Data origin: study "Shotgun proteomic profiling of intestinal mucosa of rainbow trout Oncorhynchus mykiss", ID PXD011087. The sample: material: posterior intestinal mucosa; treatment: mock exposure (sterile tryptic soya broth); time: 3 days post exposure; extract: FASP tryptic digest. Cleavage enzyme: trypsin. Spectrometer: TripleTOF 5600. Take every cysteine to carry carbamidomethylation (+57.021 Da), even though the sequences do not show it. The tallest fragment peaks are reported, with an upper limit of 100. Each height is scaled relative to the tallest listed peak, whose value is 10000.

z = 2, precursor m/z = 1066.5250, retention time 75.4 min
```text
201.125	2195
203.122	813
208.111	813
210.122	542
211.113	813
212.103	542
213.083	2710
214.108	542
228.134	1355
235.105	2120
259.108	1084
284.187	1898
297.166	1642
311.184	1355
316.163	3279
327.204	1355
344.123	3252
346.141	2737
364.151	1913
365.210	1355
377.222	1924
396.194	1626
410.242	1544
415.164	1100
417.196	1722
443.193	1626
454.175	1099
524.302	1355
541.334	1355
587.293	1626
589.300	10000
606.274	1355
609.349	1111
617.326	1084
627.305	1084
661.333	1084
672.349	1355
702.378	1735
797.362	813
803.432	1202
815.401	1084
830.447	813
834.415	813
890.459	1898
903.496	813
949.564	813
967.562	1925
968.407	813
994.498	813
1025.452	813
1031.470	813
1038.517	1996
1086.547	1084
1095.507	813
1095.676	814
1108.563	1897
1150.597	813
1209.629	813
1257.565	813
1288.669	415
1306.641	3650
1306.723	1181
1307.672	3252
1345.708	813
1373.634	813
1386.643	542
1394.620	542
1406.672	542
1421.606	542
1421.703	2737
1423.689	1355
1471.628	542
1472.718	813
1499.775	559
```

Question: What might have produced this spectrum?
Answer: SLDFTFDPTAFSTLPDMVK
Confidence: 90%

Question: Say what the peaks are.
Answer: {"y3": 377.222, "y5": 589.300, "y6": 702.378, "y7": 803.432, "y8": 890.459, "y10": 1108.563, "y11": 1209.629, "y13": 1421.703, "b2": 201.125, "b10": 1095.507, "y12-H2O": 1288.669, "internal DMV": 346.141, "internal DFT": 364.151, "internal FTF": 396.194, "internal PDMV": 443.193}